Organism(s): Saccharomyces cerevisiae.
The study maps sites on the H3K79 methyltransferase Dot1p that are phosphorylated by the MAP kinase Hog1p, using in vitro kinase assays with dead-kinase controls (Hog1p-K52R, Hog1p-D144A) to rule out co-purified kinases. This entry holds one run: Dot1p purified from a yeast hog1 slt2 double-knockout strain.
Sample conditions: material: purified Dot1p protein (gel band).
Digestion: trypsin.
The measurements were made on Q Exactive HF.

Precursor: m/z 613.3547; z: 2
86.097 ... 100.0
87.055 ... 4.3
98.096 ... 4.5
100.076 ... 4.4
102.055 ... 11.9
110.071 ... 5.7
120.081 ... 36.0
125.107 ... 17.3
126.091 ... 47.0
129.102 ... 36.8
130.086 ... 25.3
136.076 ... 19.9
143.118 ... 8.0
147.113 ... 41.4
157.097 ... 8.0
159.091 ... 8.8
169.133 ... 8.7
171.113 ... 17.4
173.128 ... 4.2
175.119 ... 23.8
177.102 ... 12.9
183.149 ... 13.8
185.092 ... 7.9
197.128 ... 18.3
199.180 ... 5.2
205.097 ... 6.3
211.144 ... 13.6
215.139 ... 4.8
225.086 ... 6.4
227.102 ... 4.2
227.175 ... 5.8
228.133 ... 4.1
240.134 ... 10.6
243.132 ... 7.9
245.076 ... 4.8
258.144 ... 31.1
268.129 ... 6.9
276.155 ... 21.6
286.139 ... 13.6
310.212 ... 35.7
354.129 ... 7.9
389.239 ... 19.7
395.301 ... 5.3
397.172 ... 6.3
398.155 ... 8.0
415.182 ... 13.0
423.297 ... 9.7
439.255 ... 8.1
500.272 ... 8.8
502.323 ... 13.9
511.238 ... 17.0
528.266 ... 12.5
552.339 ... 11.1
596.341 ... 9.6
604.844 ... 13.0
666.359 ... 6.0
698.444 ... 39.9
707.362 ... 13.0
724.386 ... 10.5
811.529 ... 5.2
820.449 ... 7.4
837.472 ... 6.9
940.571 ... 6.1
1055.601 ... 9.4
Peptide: [Acetyl]-KDEIPVLLEK
Confidence in the match: good, 90%
Modifications: acetylation on the N-terminus; Molecular formula: C56H96N12O18; Theoretical neutral mass: 1224.6966 Da; Precursor mass error: -1.4 ppm; Bond coverage: 8 of 9; Neutral mass: 1224.695 Da; Residues whose order the peaks leave open: P5-V6
Fragment assignments: [(86.097, "Imm-L/I"), (102.055, "Imm-E"), (129.102, "y1-H2O"), (130.086, "y1-NH3"), (143.118, "a1"), (147.113, "y1"), (169.133, "int(PV-CO)"), (171.113, "b1"), (183.149, "int(IP-CO)"), (197.128, "int(PV)"), (199.180, "int(LL-CO)"), (211.144, "int(IP)"), (215.139, "int(EI-CO)"), (227.175, "int(LL)"), (243.132, "int(EI)"), (245.076, "int(DE)"), (258.144, "a2"), (268.129, "b2-H2O"), (276.155, "y2"), (286.139, "b2"), (310.212, "int(IPV)"), (389.239, "y3"), (397.172, "b3-H2O"), (398.155, "b3-NH3"), (415.182, "b3"), (423.297, "int(IPVL)"), (439.255, "int(EIPV)"), (500.272, "a4"), (502.323, "y4"), (511.238, "b4-NH3"), (528.266, "b4"), (552.339, "int(PVLLE)"), (604.844, "precursor-NH3(2+)"), (698.444, "y6"), (707.362, "b6-NH3"), (724.386, "b6"), (811.529, "y7"), (820.449, "b7-NH3"), (837.472, "b7"), (940.571, "y8"), (1055.601, "y9")]